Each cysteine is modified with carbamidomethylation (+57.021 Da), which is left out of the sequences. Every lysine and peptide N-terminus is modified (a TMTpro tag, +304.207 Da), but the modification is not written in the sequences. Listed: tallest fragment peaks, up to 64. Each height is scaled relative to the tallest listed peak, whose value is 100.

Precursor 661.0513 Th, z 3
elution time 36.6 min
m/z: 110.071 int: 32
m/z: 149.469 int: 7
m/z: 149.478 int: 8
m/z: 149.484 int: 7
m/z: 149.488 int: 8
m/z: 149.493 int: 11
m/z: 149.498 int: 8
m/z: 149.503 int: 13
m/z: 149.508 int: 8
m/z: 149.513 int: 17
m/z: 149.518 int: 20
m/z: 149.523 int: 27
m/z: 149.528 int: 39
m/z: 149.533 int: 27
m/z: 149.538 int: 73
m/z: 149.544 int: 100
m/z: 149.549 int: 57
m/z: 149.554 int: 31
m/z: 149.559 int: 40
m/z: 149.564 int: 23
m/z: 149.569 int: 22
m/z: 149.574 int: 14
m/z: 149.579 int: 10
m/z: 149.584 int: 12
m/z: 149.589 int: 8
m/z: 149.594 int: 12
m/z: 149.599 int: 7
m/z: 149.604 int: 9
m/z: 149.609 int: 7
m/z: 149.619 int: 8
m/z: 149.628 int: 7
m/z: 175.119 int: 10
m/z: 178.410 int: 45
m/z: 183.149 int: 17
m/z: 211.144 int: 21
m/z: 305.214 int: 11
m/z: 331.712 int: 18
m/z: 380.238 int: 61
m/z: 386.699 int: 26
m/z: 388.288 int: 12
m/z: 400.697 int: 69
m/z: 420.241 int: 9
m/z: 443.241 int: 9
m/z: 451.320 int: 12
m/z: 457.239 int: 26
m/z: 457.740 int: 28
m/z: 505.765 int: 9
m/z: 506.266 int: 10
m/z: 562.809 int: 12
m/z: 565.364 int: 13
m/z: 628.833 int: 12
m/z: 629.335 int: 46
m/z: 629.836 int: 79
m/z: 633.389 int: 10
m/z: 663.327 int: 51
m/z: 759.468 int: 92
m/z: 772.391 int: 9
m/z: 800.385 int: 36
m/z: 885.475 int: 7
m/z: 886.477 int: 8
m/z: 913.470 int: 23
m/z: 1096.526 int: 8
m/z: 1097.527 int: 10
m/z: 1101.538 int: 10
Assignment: DENHLPLVPPNK
Estimated probability: 0.99
Chemical formula: C77[13C]14H147N19[15N]4O25 | Theoretical neutral mass: 1980.1290 Da | Bonds covered: 9 of 11 | Protein match: Nesprin-2 (SYNE2, Q8WXH0) | Location: 451-462 | Order not fixed by the main ion series: E2-N3, L7-V8
What each peak is:
- 110.07: imm(H)
- 305.21: whole tag
- 331.71: y_3^2
- 380.24: y_4^2
- 400.70: b_4^2
- 420.24: b_1
- 451.32: y_1
- 457.24: b_5^2
- 457.74: b_5^2 isotope
- 505.77: b_6^2
- 506.27: b_6^2 isotope
- 565.36: y_2
- 663.33: b_3
- 759.47: y_4
- 772.39: a_4
- 800.39: b_4
- 885.48: a_5
- 913.47: b_5

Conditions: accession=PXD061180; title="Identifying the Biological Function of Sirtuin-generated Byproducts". Species of origin: Homo sapiens. Experimental condition: strain: HCT116; material: cell lysate; extract: soluble fraction after 48-58 °C heat gradient; multiplexed treatments: water control, O-acetyl-ADP-ribose, ADP-ribose, nicotinamide, NAD, AMP (1 mM each). Digestion: trypsin. MS/MS on Orbitrap Fusion Lumos, fragmentation by HCD.